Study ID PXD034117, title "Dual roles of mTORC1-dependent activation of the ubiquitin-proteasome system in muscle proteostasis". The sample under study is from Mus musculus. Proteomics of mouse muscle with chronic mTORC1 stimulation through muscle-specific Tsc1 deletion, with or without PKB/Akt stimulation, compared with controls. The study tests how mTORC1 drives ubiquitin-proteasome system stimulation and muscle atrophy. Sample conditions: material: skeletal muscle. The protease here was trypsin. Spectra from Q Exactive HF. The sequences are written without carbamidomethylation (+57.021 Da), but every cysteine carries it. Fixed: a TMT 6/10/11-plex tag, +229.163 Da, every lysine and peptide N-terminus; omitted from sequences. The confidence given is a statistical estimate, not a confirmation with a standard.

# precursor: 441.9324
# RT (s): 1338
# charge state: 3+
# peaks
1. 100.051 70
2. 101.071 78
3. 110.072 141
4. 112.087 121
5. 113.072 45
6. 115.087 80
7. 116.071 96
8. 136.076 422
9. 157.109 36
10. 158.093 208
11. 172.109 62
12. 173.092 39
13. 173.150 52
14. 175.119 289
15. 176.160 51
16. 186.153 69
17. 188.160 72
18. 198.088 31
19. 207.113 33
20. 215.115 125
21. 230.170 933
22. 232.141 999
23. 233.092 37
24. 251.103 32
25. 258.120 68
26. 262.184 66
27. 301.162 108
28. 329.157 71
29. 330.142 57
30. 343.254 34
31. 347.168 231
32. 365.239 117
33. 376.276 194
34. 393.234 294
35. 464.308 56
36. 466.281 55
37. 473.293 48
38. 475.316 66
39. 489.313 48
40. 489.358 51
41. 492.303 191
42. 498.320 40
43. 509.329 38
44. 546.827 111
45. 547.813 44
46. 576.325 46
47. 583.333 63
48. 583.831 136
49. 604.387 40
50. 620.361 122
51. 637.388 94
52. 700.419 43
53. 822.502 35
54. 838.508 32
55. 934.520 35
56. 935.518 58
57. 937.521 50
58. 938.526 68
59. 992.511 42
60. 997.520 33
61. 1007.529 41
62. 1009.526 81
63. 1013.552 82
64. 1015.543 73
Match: YVQKDGR (0.99)
Modified residues: only the fixed ones; Calculated monoisotopic mass: 1322.7712 Da; Bonds covered: 6 of 6; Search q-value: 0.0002; Source protein: Four and a half LIM domains protein 1 (Fhl1, P97447); Location: 19-25; Protein's organism: Mus musculus; Precursor neutral mass: 1322.775 Da
Fragment ions: 175.119 is y1+ | 232.141 is y2+ | 347.168 is y3+ | 466.281 is y6++ | 393.234 is b1+ | 492.303 is b2+ | 620.361 is b3+ | 489.313 is b4++ | 546.827 is b5++ | 157.109 is y1-H2O+ | 158.093 is y1-NH3+ | 215.115 is y2-NH3+ | 329.157 is y3-H2O+ | 330.142 is y3-NH3+ | 365.239 is a1+ | 464.308 is a2+ | 473.293 is int(KD) | 700.419 is int(VQKD) | 101.071 is immonium Q | 112.087 is immonium R-NH3 | 136.076 is immonium Y | 230.170 is cleaved tag